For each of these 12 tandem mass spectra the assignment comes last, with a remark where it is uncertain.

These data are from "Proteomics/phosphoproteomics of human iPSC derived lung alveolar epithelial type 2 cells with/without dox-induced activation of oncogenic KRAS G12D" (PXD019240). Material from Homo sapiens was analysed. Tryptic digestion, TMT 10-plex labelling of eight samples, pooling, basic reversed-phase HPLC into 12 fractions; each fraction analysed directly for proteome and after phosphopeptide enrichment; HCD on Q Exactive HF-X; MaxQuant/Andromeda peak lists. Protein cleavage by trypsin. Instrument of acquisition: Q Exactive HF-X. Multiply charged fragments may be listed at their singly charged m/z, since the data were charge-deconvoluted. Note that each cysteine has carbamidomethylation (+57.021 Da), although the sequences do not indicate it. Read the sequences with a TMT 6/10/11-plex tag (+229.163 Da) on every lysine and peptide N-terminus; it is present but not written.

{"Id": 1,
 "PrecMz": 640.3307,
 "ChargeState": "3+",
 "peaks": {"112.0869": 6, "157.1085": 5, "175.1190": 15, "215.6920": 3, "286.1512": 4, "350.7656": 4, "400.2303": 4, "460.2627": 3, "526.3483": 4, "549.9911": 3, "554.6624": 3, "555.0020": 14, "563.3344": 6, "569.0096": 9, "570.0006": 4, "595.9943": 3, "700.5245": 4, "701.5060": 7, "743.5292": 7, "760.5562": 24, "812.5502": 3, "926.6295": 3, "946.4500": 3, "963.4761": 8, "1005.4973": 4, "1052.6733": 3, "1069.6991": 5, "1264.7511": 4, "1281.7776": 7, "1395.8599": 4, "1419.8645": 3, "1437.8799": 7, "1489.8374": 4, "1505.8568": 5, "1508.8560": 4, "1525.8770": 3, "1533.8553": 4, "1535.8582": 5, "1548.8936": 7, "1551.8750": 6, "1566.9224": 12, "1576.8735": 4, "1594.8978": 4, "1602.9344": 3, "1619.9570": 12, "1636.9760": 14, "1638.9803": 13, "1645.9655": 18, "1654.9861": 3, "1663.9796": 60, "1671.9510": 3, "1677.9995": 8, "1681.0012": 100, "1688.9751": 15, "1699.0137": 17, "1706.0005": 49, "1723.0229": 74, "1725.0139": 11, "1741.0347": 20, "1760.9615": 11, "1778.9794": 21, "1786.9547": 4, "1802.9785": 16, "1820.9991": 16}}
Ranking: unknown
Neutral mass: 1917.970 Da

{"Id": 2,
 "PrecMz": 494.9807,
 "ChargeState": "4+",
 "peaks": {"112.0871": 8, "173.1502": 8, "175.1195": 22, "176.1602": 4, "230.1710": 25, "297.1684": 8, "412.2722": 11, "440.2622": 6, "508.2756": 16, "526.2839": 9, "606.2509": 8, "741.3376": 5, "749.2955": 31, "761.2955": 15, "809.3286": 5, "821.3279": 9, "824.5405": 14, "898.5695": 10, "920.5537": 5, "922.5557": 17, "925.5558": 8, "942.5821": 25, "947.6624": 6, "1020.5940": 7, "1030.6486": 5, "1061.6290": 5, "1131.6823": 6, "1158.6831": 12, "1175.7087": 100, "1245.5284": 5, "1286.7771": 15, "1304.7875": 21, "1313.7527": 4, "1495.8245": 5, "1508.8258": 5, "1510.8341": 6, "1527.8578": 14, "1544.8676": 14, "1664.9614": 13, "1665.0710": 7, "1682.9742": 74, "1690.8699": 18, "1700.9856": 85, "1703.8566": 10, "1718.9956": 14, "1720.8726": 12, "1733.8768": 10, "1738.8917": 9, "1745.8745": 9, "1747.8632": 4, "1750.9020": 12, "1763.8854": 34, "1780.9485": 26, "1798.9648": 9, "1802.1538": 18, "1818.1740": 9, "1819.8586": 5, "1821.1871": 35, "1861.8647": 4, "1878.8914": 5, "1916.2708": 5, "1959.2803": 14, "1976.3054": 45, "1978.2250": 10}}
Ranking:
- S[Phospho]AS[Phospho]S[Phospho]PRTKTTSR: outside chance
Neutral mass: 1975.894 Da
Matched peaks:
112.0871 → Imm-R-NH3
175.1195 → y1
230.1710 → tag ion
922.5557 → y6
1061.6290 → y7-NH3
1158.6831 → y8-NH3
1175.7087 → y8

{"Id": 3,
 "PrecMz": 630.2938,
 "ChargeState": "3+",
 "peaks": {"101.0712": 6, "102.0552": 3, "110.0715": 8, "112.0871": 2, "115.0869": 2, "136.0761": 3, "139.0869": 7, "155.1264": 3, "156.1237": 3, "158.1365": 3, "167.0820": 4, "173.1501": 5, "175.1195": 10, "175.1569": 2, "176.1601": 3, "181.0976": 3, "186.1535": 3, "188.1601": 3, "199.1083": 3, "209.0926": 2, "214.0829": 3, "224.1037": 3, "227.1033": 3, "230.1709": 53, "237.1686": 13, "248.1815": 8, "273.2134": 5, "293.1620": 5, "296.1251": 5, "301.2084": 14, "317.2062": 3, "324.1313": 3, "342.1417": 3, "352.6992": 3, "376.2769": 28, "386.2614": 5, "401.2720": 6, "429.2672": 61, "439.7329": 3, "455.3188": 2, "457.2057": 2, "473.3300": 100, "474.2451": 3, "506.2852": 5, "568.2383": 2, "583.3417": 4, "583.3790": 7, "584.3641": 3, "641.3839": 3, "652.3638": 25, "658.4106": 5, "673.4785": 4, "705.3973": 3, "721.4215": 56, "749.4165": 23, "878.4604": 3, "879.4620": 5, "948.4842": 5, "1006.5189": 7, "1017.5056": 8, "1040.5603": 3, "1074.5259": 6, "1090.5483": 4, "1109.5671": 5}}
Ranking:
- AQPGS[Phospho]PES[Phospho]SGQPK picked at isotope +1: uncertain
- AQPGS[Phospho]PESS[Phospho]GQPK picked at isotope +1: outside chance
Positional isomers that this scan does not fully resolve.
Neutral mass: 1887.860 Da (M+1 peak)
Matched peaks (first sequence):
101.0712 → Imm-Q
102.0552 → Imm-E
199.1083 → internal PE-CO
209.0926 → internal PE-H2O
227.1033 → internal PE
230.1709 → tag ion
237.1686 → y2^2
273.2134 → a1
301.2084 → b1
376.2769 → y1
401.2720 → a2
429.2672 → b2
455.3188 → y2-H2O
473.3300 → y2
583.3417 → b4
583.3790 → y3-H2O
584.3641 → y3-NH3
641.3839 → y4-NH3
652.3638 → b5-H3PO4
658.4106 → y4
749.4165 → b6-H3PO4
878.4604 → b7-H3PO4
879.4620 → b7-H3PO4 M+1
1040.5603 → y8-H3PO4

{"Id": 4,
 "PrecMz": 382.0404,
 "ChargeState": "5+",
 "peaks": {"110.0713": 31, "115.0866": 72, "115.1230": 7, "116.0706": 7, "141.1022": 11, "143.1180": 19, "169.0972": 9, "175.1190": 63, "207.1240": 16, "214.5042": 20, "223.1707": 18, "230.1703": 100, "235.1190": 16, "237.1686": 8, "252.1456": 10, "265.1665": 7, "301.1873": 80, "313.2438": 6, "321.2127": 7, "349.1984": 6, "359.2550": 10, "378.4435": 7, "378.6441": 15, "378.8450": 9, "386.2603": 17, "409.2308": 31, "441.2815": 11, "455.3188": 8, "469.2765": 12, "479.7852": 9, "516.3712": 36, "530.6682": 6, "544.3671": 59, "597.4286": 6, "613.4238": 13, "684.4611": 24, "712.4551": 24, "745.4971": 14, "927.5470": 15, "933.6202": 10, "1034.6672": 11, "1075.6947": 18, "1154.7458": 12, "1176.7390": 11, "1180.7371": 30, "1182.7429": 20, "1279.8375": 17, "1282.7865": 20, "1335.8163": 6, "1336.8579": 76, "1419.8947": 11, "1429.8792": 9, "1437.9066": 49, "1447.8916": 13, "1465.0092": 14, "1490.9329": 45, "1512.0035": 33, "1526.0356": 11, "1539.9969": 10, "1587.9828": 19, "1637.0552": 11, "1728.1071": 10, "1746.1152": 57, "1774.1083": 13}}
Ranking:
- APATGGVKKPHR: outside chance
Neutral mass: 1905.166 Da
Matched peaks:
110.0713 → Imm-H
175.1190 → y1
230.1703 → tag ion
378.4435 → precursor-H2O^5
378.6441 → precursor-NH3^5
378.8450 → precursor-NH3^5 M+1
409.2308 → y3
1279.8375 → y7
1336.8579 → y8
1419.8947 → y9-H2O
1437.9066 → y9
1490.9329 → y10-H2O
1587.9828 → y11-H2O

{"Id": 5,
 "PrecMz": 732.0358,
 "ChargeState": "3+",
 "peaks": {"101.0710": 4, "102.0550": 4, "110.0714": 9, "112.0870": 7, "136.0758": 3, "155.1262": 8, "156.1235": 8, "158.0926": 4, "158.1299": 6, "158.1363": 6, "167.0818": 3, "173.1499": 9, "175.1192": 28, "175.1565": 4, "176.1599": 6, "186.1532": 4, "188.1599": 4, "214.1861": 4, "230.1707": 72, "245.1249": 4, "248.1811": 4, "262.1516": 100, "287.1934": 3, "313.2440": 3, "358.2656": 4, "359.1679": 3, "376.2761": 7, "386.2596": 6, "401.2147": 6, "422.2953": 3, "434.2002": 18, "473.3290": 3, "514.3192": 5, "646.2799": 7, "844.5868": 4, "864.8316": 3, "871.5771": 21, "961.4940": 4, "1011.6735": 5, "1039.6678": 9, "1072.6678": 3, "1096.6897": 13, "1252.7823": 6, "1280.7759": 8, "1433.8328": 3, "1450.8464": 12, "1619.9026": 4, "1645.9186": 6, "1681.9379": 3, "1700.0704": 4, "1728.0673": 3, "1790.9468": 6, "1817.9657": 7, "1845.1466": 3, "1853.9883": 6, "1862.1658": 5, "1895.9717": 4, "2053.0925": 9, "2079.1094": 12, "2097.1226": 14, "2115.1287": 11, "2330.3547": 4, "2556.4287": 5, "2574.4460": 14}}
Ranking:
- GVQKPAGPSTS[Phospho]PDGNSR picked at isotope +1: favoured
- GVQKPAGPST[Phospho]SPDGNSR picked at isotope +1: outside chance
Positional isomers that this scan does not fully resolve.
Neutral mass: 2193.086 Da (M+1 peak)
Matched peaks (first sequence):
101.0710 → Imm-Q
112.0870 → Imm-R-NH3
158.0926 → y1-NH3
175.1192 → y1
230.1707 → tag ion
245.1249 → y2-NH3
262.1516 → y2
287.1934 → b1
358.2656 → a2
359.1679 → y3-NH3
386.2596 → b2
514.3192 → b3
871.5771 → b4
1011.6735 → a6
1039.6678 → b6
1096.6897 → b7
1252.7823 → a9
1280.7759 → b9
1450.8464 → b11-H3PO4

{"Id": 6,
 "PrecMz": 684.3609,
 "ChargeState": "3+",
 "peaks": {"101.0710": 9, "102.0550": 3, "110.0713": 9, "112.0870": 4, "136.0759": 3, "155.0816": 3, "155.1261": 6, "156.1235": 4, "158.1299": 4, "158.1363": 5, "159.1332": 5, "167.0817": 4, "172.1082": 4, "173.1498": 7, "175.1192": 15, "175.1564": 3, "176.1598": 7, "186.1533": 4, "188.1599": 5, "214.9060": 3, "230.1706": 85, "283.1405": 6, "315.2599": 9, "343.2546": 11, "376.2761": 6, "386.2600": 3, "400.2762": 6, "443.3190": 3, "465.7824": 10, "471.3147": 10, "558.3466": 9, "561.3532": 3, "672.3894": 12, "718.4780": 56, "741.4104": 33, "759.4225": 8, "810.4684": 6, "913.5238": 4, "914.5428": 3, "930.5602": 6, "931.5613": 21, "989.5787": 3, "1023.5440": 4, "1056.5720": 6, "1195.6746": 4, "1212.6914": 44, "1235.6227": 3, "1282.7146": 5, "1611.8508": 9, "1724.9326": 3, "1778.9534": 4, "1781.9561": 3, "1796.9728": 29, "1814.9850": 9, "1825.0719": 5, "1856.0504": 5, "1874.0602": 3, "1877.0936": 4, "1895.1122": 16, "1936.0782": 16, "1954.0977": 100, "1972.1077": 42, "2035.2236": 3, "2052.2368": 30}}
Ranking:
- LGASNSPGQPN[Deamidated]S[Phospho]VKR: uncertain
- LGASNSPGQ[Deamidated]PNS[Phospho]VKR: outside chance
Neutral mass: 2050.061 Da
Matched peaks (first sequence):
101.0710 → Imm-Q
112.0870 → Imm-R-NH3
175.1192 → y1
230.1706 → tag ion
315.2599 → a1
343.2546 → b1
400.2762 → b2
443.3190 → a3
471.3147 → b3
558.3466 → b4
672.3894 → b5
741.4104 → b6-H2O
759.4225 → b6
1023.5440 → b9-H2O
1235.6227 → b11-H2O

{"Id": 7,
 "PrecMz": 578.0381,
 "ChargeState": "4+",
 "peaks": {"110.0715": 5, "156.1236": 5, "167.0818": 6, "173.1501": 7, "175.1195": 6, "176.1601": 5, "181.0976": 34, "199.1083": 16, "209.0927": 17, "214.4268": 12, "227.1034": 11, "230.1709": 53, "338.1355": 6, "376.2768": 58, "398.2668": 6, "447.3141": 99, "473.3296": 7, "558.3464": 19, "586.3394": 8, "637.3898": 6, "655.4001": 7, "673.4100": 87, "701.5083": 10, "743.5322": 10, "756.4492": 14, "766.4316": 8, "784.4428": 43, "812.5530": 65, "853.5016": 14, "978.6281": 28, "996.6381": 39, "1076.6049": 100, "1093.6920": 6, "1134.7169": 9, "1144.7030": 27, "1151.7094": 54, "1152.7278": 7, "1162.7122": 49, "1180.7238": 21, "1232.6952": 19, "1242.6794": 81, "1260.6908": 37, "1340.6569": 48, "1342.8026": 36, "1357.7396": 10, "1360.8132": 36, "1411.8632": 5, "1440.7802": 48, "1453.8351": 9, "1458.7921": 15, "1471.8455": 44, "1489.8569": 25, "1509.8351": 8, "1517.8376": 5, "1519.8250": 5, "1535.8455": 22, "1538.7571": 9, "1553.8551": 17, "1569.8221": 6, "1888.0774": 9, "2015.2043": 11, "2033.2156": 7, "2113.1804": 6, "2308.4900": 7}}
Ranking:
- KRS[Phospho]PSPS[Phospho]PT[Phospho]PEAK: uncertain
- KRS[Phospho]PS[Phospho]PSPT[Phospho]PEAK: outside chance
- KRSPS[Phospho]PS[Phospho]PT[Phospho]PEAK: outside chance
Positional isomers that this scan does not fully resolve.
Neutral mass: 2308.123 Da
Matched peaks (first sequence):
199.1083 → internal PE-CO
209.0927 → internal PE-H2O
227.1034 → internal PE
230.1709 → tag ion
376.2768 → y1
447.3141 → y2
558.3464 → y3-H2O
655.4001 → y4-H2O
673.4100 → y4
743.5322 → b2
756.4492 → y5-H3PO4
812.5530 → b3-H3PO4
853.5016 → y6-H3PO4
996.6381 → b5-H3PO4
1076.6049 → b5-H2O
1093.6920 → b6-H3PO4
1260.6908 → b7-H3PO4
1340.6569 → b7-H2O
1357.7396 → b8-H3PO4
1538.7571 → b9-H3PO4

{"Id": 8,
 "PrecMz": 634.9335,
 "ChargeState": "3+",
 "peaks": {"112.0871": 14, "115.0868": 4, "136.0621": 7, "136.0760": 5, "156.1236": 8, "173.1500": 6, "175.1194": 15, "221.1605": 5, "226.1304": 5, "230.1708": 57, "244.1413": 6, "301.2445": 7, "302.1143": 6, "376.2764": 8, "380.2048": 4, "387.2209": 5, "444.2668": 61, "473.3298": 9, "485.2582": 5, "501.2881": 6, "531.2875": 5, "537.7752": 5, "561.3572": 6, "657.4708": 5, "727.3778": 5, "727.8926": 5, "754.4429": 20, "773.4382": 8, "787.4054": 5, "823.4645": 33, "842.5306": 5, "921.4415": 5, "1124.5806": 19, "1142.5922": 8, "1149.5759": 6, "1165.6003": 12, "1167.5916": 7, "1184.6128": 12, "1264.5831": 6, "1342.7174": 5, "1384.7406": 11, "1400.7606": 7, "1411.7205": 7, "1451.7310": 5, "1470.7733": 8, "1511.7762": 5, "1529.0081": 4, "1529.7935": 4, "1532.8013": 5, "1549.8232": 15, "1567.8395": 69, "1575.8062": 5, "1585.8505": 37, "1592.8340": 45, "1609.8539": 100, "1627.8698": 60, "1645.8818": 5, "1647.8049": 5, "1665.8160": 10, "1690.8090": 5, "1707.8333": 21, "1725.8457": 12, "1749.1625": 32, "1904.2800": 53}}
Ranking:
- VDGPRS[Phospho]PS[Phospho]YGRS[Phospho]R: outside chance
- VDGPRS[Phospho]PSY[Phospho]GRS[Phospho]R: outside chance
- VDGPRS[Phospho]PS[Phospho]Y[Phospho]GRSR: outside chance
Positional isomers that this scan does not fully resolve.
Neutral mass: 1901.779 Da
Matched peaks (first sequence):
112.0871 → Imm-R-NH3
136.0760 → Imm-Y
175.1194 → y1
230.1708 → tag ion
244.1413 → y2-H3PO4
301.2445 → a1
444.2668 → b2
501.2881 → b3
754.4429 → b5
823.4645 → b6-H3PO4
921.4415 → b6

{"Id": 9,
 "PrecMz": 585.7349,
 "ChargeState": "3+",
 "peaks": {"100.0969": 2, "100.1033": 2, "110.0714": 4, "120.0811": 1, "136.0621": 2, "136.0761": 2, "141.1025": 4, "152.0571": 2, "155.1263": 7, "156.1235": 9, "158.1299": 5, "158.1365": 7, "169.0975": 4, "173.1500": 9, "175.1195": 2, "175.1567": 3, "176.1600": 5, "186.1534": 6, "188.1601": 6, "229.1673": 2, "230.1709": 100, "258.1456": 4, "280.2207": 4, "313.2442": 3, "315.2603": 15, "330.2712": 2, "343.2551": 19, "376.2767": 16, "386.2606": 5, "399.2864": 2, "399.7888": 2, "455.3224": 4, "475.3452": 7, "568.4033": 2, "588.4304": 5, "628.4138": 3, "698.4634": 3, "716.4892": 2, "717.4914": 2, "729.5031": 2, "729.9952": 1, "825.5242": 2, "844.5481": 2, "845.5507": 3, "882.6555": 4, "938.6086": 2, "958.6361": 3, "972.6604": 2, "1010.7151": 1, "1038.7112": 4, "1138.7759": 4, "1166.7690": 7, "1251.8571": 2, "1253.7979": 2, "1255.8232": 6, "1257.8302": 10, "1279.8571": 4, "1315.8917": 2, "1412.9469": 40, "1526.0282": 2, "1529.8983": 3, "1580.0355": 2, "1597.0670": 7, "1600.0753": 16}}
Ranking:
- IPKIQQLVK picked at isotope +1: secure
Mods: only the fixed ones
Calculated monoisotopic mass: 1753.1798 Da
Neutral mass: 1754.183 Da (M+1 peak)
Matched peaks:
230.1709 → tag ion
315.2603 → a1
343.2551 → b1
376.2767 → y1
399.2864 → b3^2
399.7888 → b3^2 M+1
475.3452 → y2
588.4304 → y3
716.4892 → y4
717.4914 → y4 M+1
844.5481 → y5
845.5507 → y5 M+1
1010.7151 → a5
1038.7112 → b5
1138.7759 → a6
1166.7690 → b6
1251.8571 → a7
1279.8571 → b7

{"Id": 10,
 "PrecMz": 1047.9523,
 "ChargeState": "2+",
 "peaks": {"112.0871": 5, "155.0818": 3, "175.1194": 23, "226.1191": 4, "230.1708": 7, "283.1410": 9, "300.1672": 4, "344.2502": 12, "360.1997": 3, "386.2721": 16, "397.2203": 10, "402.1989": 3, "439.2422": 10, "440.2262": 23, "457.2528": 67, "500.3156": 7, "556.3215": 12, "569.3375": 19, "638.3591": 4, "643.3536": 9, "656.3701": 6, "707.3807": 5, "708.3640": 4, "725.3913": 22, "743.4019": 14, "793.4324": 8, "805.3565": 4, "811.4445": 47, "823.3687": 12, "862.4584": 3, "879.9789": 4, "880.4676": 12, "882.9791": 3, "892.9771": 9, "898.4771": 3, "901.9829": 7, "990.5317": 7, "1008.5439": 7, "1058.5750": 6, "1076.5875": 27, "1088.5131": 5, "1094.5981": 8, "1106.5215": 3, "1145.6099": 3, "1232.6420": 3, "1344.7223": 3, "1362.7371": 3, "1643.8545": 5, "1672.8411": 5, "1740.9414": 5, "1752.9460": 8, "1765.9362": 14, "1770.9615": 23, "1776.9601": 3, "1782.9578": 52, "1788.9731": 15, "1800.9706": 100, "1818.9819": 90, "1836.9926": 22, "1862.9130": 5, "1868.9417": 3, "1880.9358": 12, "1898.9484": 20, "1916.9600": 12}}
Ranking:
- RNS[Phospho]SS[Phospho]PVS[Phospho]PASVPGQR: favoured
- RNSS[Phospho]S[Phospho]PVS[Phospho]PASVPGQR: outside chance
Positional isomers that this scan does not fully resolve.
Neutral mass: 2093.890 Da
Matched peaks (first sequence):
112.0871 → Imm-R-NH3
175.1194 → y1
230.1708 → tag ion
283.1410 → internal PGQ
360.1997 → y3
386.2721 → b1
397.2203 → y8-H2O^2
439.2422 → y4-H2O
440.2262 → y4-NH3
457.2528 → y4
500.3156 → b2
556.3215 → y5
569.3375 → b3-H3PO4
643.3536 → y6
656.3701 → b4-H3PO4
793.4324 → y8-H2O
811.4445 → y8
823.3687 → b5-H3PO4
880.4676 → y9-H3PO4
1076.5875 → y11-H3PO4

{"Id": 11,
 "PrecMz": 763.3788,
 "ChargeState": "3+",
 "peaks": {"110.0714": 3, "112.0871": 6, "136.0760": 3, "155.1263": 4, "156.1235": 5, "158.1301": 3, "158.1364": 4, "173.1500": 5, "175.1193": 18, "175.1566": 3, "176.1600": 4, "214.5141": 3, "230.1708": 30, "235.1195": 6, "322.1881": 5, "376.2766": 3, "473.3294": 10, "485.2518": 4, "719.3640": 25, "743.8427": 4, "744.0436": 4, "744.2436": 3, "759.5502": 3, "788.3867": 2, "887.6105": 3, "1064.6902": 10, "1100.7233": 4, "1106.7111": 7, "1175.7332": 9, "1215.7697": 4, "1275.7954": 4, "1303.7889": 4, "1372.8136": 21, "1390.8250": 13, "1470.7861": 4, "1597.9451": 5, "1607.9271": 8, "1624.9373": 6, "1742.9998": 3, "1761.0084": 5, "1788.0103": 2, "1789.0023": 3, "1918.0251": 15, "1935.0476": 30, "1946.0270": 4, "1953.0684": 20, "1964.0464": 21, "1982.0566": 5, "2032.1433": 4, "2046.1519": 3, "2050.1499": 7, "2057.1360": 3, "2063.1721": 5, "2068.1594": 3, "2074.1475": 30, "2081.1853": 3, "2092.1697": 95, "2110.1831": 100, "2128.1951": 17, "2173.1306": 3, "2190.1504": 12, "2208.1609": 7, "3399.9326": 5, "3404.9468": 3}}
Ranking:
- SKIYRS[Phospho]QS[Phospho]PHYFR picked at isotope +1: probable
Mods: phosphorylation on S6 and phosphorylation on S8
Calculated monoisotopic mass: 2286.1117 Da
Neutral mass: 2287.115 Da (M+1 peak)
Matched peaks:
110.0714 → Imm-H
112.0871 → Imm-R-NH3
136.0760 → Imm-Y
175.1193 → y1
230.1708 → tag ion
322.1881 → y2
485.2518 → y3
719.3640 → y5
759.5502 → a3
788.3867 → y6-H3PO4
1106.7111 → b5
1175.7332 → b6-H3PO4
1303.7889 → b7-H3PO4
1470.7861 → b8-H3PO4

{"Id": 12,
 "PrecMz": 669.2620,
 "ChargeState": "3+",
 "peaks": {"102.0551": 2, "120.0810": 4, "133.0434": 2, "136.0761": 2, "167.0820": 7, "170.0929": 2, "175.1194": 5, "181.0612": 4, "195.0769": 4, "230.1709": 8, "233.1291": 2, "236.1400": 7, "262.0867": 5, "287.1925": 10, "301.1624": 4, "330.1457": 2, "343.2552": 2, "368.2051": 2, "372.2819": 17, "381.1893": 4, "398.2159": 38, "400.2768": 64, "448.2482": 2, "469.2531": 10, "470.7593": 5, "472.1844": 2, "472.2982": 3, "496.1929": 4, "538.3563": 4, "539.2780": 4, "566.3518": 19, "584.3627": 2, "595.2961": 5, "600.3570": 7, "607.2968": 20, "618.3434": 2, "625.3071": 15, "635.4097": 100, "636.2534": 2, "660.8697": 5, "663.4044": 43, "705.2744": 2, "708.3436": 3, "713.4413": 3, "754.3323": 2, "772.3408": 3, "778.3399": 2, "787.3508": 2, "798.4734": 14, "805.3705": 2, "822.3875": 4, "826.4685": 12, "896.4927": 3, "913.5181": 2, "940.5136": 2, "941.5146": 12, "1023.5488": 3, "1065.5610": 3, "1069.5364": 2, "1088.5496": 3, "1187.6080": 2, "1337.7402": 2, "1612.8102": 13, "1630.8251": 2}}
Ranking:
- GLPS[Phospho]PYNM[Oxidation]SS[Phospho]APGS[Phospho]R: favoured
- GLPS[Phospho]PYNM[Oxidation]S[Phospho]SAPGS[Phospho]R: outside chance
Positional isomers that this scan does not fully resolve.
Neutral mass: 2004.764 Da
Matched peaks (first sequence):
136.0761 → Imm-Y
175.1194 → y1
230.1709 → tag ion
262.0867 → internal NM[Oxidation]
287.1925 → b1
301.1624 → y3-H3PO4
372.2819 → a2
398.2159 → y4-H3PO4
400.2768 → b2
469.2531 → y5-H3PO4
496.1929 → y4
566.3518 → b4-H3PO4
636.2534 → y6-H3PO4
663.4044 → b5-H3PO4
826.4685 → b6-H3PO4
940.5136 → b7-H3PO4